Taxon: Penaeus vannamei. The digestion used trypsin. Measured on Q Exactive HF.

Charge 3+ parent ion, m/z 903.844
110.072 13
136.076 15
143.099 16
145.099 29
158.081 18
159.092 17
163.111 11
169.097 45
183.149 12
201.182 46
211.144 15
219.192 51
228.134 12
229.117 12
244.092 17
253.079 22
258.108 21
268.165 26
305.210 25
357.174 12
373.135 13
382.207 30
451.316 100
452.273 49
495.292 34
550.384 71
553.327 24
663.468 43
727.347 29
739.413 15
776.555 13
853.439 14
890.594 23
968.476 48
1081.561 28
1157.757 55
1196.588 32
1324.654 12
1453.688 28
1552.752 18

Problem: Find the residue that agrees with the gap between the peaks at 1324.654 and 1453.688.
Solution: They sit 129.034 apart, and that matches glutamate (E) (residue mass 129.043).

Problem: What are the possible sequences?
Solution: (itraq8)-FTWNDLDQEVPAVNLIVK(itraq8)
Conf.: almost certain, 99%

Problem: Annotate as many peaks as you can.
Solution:
159.092: Imm-W
169.097: internal PA
228.134: internal NL
229.117: internal DL
244.092: internal DQ
258.108: internal QE
268.165: internal VPA
305.210: intact tag
357.174: internal LDQ
373.135: internal DQE
382.207: internal PAVN
451.316: y1
495.292: internal PAVNL
550.384: y2
553.327: b2
663.468: y3
739.413: b3
776.555: y4
853.439: b4
890.594: y5
968.476: b5
1081.561: b6
1157.757: y8
1196.588: b7
1324.654: b8
1453.688: b9
1552.752: b10